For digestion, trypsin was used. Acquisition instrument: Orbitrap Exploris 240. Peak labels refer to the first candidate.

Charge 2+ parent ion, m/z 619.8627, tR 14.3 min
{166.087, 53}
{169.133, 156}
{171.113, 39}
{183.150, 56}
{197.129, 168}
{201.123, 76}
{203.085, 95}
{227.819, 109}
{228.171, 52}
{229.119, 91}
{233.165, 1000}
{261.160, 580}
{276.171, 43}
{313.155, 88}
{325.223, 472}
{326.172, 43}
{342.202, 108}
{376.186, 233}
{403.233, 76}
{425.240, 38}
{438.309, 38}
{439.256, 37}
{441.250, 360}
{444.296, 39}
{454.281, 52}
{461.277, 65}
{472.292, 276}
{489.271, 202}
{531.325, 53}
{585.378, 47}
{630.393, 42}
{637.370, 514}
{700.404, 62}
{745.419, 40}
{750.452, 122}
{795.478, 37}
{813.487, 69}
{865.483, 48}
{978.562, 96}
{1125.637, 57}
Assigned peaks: 166.087 is y1 +F, 313.155 is y2 +F, 441.250 is y3 +K, 637.370 is y5 +PV, 750.452 is y6 +I, 865.483 is y7 +D, 978.562 is y8 +L, 1125.637 is y9 +F, 261.160 is b2 +IF, 489.271 is b4 +LD, 233.165 is a2, 461.277 is a4, 169.133 is internal PV-CO, 197.129 is internal PV, 201.123 is internal LD-CO, 228.171 is internal VK, 229.119 is internal LD, 276.171 is internal KF, 325.223 is internal PVK, 326.172 is internal DIP, 342.202 is internal LDI, 376.186 is internal FLD, 425.240 is internal DIPV, 438.309 is internal IPVK, 439.256 is internal LDIP, 472.292 is internal PVKF
Best match: IFLDIPVKFF - 0.99
Modified residues: none
Elemental formula: C65H95N11O13
Calculated monoisotopic mass: 1237.7111 Da
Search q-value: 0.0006
Residues whose order the peaks leave open: P6-V7